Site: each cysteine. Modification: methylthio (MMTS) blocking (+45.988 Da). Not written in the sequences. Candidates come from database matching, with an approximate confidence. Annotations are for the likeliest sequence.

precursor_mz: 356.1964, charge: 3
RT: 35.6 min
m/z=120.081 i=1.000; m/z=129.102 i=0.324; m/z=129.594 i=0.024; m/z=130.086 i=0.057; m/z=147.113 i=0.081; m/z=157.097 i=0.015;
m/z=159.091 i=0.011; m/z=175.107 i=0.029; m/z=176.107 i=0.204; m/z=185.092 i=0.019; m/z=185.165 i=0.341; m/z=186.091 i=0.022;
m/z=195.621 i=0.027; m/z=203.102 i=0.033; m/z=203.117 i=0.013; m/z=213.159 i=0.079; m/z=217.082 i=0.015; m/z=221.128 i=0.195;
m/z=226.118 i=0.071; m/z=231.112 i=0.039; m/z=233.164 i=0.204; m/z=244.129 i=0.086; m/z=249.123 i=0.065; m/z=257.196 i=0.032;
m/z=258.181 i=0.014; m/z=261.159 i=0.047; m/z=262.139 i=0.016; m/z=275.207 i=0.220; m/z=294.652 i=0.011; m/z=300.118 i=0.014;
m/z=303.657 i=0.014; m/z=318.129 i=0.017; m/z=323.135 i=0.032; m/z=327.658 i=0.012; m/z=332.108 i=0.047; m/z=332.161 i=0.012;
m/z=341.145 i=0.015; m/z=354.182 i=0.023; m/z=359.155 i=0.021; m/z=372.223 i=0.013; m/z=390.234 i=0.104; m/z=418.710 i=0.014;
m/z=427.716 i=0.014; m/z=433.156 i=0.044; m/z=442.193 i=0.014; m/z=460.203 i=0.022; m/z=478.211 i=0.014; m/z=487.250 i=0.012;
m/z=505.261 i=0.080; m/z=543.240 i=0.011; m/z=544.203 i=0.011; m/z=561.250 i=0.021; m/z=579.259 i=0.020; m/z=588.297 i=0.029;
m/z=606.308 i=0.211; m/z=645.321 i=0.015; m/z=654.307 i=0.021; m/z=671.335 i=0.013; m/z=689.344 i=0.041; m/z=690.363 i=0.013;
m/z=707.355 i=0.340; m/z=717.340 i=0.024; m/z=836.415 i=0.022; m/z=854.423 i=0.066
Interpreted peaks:
m/z 120.08: imm F
m/z 129.10: y1-H2O
m/z 129.59: y2-NH3++
m/z 130.09: y1-NH3
m/z 147.11: y1
m/z 175.11: internal TT-CO
m/z 185.09: internal TT-H2O
m/z 185.17: a2
m/z 195.62: y3++
m/z 203.10: internal TT
m/z 213.16: b2
m/z 217.08: internal TD
m/z 221.13: internal FT-CO
m/z 231.11: internal FT-H2O
m/z 233.16: internal LF-CO
m/z 244.13: y4-H2O++
m/z 249.12: internal FT
m/z 257.20: y2-H2O
m/z 258.18: y2-NH3
m/z 261.16: internal LF
m/z 275.21: y2
m/z 294.65: y5-H2O++
m/z 300.12: internal TTD-H2O
m/z 303.66: y5++
m/z 318.13: internal TTD
m/z 332.11: internal TDD
m/z 354.18: y6++
m/z 359.16: internal DDK
m/z 372.22: y3-H2O
m/z 390.23: y3
m/z 418.71: y7-H2O++
m/z 427.72: y7++
m/z 433.16: internal TTDD
m/z 460.20: internal TDDK
m/z 487.25: y4-H2O
m/z 505.26: y4
m/z 588.30: y5-H2O
m/z 606.31: y5
m/z 689.34: y6-H2O
m/z 707.36: y6
m/z 836.42: y7-H2O
m/z 854.42: y7
First choice: VLFTTDDKK
Probability: 0.99
Mods: none; Molecular formula: C48H79N11O16; Error: -3.0 ppm; Intensity explained: 87%; Backbone bonds with an ion: 7 of 8; Observed mass: 1065.567 Da; Residues the ladder does not order: V1-L2

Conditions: The sample is from Marchantia polymorpha. Digestion was done with trypsin. Fragment spectra were generated by HCD and measured on Orbitrap Exploris 480.